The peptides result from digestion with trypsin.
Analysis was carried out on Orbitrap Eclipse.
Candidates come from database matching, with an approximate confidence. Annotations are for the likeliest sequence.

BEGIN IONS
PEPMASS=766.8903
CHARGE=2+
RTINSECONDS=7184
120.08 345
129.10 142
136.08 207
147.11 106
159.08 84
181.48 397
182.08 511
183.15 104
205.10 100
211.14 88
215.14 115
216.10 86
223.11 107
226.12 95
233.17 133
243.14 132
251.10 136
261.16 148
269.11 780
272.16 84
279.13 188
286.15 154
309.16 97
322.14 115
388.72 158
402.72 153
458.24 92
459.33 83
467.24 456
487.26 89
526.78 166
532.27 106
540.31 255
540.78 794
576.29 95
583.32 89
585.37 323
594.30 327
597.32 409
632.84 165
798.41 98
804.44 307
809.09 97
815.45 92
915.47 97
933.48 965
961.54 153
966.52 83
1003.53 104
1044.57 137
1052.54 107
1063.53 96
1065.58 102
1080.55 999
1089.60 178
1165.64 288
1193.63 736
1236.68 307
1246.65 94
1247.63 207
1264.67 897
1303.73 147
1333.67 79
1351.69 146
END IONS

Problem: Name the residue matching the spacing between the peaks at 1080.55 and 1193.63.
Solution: Here the gap is 113.08, a match for leucine or isoleucine (L/I) with its residue mass of 113.08.

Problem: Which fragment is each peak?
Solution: 182.08 [y1+ +Y]; 269.11 [y2+ +S]; 1247.63 [y11+]; 286.15 [b2+ +ER]; 594.30 [b5+ +PPN]; 804.44 [b7+ +PI]; 402.72 [b7++]; 933.48 [b8+ +E]; 467.24 [b8++]; 1080.55 [b9+ +F]; 540.78 [b9++]; 1193.63 [b10+ +L]; 597.32 [b10++]; 1264.67 [b11+ +A]; 632.84 [b11++]; 1351.69 [b12+ +S]; 251.10 [y2-H2O+]; 322.14 [y3-H2O+]; 576.29 [b5-H2O+]; 915.47 [b8-H2O+]; 458.24 [b8-H2O++]; 1063.53 [b9-NH3+]; 1246.65 [b11-H2O+]; 1165.64 [a10+]; 1236.68 [a11+]; 159.08 [int. AS]; 183.15 [int. PI-CO]; 211.14 [int. PI]; 215.14 [int. IE-CO]; 233.17 [int. FL-CO]; 243.14 [int. IE]; 261.16 [int. FL]; 272.16 [int. LAS]; 309.16 [int. PPN]; 487.26 [int. PIEF]; 120.08 [Imm-F]; 136.08 [Imm-Y]

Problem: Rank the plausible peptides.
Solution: ERPPNPIEFLASY
Posterior probability: 0.99

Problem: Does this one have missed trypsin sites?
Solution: Zero missed sites.

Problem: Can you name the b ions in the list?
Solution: b2, b5, b7, b8, b9, b10, b11 and b12.